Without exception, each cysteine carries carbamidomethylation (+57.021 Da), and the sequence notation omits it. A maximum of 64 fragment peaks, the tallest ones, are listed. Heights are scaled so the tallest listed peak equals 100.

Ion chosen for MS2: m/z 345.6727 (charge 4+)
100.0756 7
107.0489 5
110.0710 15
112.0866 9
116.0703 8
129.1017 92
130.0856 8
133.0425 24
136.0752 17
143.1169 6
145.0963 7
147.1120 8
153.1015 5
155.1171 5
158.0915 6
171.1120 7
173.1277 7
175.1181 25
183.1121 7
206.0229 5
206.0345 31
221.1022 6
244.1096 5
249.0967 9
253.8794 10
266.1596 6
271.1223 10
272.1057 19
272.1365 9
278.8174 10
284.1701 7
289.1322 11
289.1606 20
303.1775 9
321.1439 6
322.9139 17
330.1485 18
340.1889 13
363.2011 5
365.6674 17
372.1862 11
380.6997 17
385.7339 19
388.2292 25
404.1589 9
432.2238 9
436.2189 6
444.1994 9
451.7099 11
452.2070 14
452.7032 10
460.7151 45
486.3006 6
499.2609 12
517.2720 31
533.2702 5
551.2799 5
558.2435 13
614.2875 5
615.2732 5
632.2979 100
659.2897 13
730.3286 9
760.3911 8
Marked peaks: 129.1017 y1-H2O+ | 133.0425 Imm-C(cam) | 330.1485 y5++ | 365.6674 y6++ | 136.0752 Imm-Y | 110.0710 Imm-H | 558.2435 y4+ | 659.2897 y5+ | 444.1994 y3+ | 432.2238 b4-H2O+ | 730.3286 y6+ | 147.1120 y1+ | 130.0856 y1-NH3+ | 284.1701 y2+ | 183.1121 b2-NH3+ | 321.1439 y5-H2O++ | 266.1596 y2-H2O+ | 551.2799 b5+ | 533.2702 b5-H2O+ | 363.2011 b3+
Hits:
  KAYSTVATNCHK (confidence 99%)
Elemental formula: C58H94N18O19S; Calculated mass: 1378.6663 Da; Mass error: -3.4 ppm; Intensity explained: 32%; Backbone bonds with an ion: 8 of 11; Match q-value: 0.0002; Organism: Mus musculus

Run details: The biological source of the sample is Mus musculus. Conditions of this sample: genotype: wild type; treatment: anti-MCCA antibody pull-down. Protease for the digest: trypsin. Instrument: Q Exactive (fragmentation by HCD).